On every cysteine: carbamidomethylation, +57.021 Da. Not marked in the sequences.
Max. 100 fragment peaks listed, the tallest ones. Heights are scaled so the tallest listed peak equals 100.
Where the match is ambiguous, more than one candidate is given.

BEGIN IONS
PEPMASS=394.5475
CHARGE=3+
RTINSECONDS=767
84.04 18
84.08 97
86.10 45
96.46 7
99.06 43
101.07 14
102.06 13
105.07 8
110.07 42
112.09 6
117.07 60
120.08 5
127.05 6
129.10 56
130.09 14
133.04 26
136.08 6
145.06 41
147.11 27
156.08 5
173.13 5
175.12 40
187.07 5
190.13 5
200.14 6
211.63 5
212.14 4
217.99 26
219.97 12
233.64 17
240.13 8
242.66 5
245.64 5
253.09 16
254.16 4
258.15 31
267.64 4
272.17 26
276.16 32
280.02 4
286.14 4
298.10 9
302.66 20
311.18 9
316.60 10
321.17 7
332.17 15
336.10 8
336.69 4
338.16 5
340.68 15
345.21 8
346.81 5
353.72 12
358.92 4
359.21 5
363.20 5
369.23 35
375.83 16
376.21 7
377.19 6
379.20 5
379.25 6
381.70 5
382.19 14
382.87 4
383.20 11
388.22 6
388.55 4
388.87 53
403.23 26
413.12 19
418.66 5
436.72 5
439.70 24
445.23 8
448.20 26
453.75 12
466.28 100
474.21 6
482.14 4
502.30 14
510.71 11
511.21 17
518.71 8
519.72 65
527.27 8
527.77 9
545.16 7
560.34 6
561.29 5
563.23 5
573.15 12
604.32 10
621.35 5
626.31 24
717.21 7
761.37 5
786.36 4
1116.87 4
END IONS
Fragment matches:
ion	m/z
y1 +K	147.11
y2 +E	276.16
y4 +GD	448.20
y5 +I	561.29
y9(2+)	527.27
b3 +KIH	379.25
b3(2+)	190.13
b4(2+) +Q	254.16
b5 +N	621.35
b5(2+)	311.18
b8(2+) +IGD	453.75
y1-H2O	129.10
y1-NH3	130.09
y2-H2O	258.15
y7-NH3	786.36
b4-NH3(2+)	245.64
b5-NH3	604.32
b5-NH3(2+)	302.66
b6-NH3(2+)	359.21
b8-NH3(2+)	445.23
prec-H2O(3+)	388.55
prec-NH3(3+)	388.87
int IGD	286.14
imm(E-H2O)	84.04
imm(K-NH3)	84.08
imm(L/I)	86.10
imm(Q)	101.07
imm(E)	102.06
imm(H)	110.07
y9(2+) iso1	527.77
Candidates, best first:
  KIHQNIGDEK	99%
Monoisotopic mass: 1180.6200 Da
Cleavages seen: 7 of 9
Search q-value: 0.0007
Protein's organism: Pristionchus pacificus
Apparently also in the isolation window: GSCDHCPPPR (3+, m/z 394.83): b2 145.06, y1 175.12, y2 272.17, y3 369.23, y4 466.28, y5 626.31, b6 717.21

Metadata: The study covers Caenorhabditis briggsae and Pristionchus pacificus. Sample details: material: whole animals (gravid adults); genotype: wild type; treatment: IgG control (rabbit IgG); time: adult; extract: immunoprecipitation. Enzyme: trypsin. Spectra were acquired by HCD fragmentation; the instrument was Q Exactive Plus.